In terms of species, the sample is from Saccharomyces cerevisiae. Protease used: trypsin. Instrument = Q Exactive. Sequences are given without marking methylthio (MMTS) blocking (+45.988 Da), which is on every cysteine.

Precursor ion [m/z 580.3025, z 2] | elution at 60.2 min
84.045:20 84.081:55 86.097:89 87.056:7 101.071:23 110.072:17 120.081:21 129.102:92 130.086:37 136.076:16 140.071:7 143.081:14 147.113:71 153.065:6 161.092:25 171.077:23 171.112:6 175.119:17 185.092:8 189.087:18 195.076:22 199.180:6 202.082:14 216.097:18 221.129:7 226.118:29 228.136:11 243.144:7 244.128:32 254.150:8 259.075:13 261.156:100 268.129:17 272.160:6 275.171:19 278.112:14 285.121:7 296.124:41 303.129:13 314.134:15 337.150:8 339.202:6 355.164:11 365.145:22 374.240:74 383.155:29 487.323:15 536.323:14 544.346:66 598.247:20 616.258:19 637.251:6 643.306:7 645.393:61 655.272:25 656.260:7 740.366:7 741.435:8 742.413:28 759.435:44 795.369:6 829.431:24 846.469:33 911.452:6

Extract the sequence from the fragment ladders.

Precursor record: m/z 580.3025 | charge 2+ | neutral mass 1158.590 Da.

The y series is read from the C-terminus and starts from water plus a proton (19.018):
y1 147.113: +128.095 = K
y2 261.156: +114.043 = N
y3 374.240: +113.084 = L/I
y4 487.323: +113.083 = L/I
y5 544.346: +57.023 = G
y6 645.393: +101.047 = T
y7 759.435: +114.042 = N
y8 846.469: +87.034 = S
What remains between the final y ion and the whole peptide (MH+)? 313.13 = a gap that this step does not resolve

The b series is read from the N-terminus and starts from a proton (1.007):
b? 314.134: +313.127 = a gap that this step does not resolve
b? 616.258: +302.124 = a gap that this step does not resolve

The steps fix <313.127>SNTGLLNK, where a mass stands for residues that they leave open. Read L as L or I.

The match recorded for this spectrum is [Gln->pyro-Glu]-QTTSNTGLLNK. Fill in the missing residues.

313.127: [Gln->pyro-Glu]-QTT, 313.127 by calculation
Whole peptide: calculated 1158.588 Da, measured 1158.590.

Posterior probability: 0.99
Peaks accounted for:
147.11  y(1)
261.16  y(2)
374.24  y(3)
487.32  y(4)
544.35  y(5)
645.39  y(6)
759.44  y(7)
846.47  y(8)
314.13  b(3)
616.26  b(6)
129.10  y(1)-H2O
130.09  y(1)-NH3
243.14  y(2)-H2O
244.13  y(2)-NH3
742.41  y(7)-NH3
195.08  b(2)-H2O
296.12  b(3)-H2O
383.16  b(4)-H2O
598.25  b(6)-H2O
655.27  b(7)-H2O
84.05  a(1)
185.09  a(2)
161.09  TS-CO internal
171.08  TS-H2O internal
171.11  GL internal
189.09  TS internal
202.08  SN internal
216.10  NT internal
228.14  LN internal
254.15  TGL-H2O internal
272.16  TGL internal
285.12  TSN-H2O internal
303.13  TSN internal
84.08  imm. K-NH3
86.10  imm. L/I
87.06  imm. N
101.07  imm. Q